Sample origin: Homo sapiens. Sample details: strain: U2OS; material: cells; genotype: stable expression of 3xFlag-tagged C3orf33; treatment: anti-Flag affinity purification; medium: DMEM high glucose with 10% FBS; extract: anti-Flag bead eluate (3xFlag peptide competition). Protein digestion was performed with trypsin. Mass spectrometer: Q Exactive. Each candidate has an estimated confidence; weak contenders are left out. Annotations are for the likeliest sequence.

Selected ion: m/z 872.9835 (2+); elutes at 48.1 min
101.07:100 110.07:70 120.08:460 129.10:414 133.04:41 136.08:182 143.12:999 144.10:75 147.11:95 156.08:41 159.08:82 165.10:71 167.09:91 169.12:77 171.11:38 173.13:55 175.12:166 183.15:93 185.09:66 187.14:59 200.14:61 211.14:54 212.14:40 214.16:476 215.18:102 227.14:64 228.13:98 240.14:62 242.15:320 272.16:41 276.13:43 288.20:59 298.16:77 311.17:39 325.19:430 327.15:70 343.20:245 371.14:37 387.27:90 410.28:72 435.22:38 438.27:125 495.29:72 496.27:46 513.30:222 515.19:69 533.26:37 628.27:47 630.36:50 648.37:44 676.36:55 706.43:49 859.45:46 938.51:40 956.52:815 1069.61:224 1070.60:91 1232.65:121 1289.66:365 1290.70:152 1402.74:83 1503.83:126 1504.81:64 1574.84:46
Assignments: {"101.07": "imm. Q", "136.08": "imm. Y", "143.12": "a1", "171.11": "b1", "175.12": "y1", "183.15": "int LP-CO", "211.14": "int LP", "214.16": "a2", "242.15": "b2", "272.16": "int TLG", "288.20": "y2", "325.19": "b3-H2O", "343.20": "b3", "387.27": "y3", "435.22": "int TLGY", "438.27": "b4-H2O", "495.29": "b5-H2O", "513.30": "b5", "630.36": "y5", "648.37": "a6", "676.36": "b6", "859.45": "y7", "938.51": "y8-H2O", "956.52": "y8", "1069.61": "y9", "1232.65": "y10", "1402.74": "y12", "1503.83": "y13", "1574.84": "y14"}
ID: [Carbamidomethyl]-IATLGYLPTQQDVLR
Estimated confidence: high
Alternative assignments: n/a
Molecular formula: C78H129N21O24
Calculated mass: 1743.9519 Da
Precursor mass error: +0.3 ppm
Matched intensity: 61%
Bond coverage: 11 of 14
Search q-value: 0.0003
Protein: Guanine nucleotide-binding protein subunit alpha-11 (GNA11, P29992)
Residues: 167-181
Protein's organism: Homo sapiens
Observed mass: 1743.952 Da
Order not fixed by the main ion series: L4-G5, T9-Q10, Q11-D12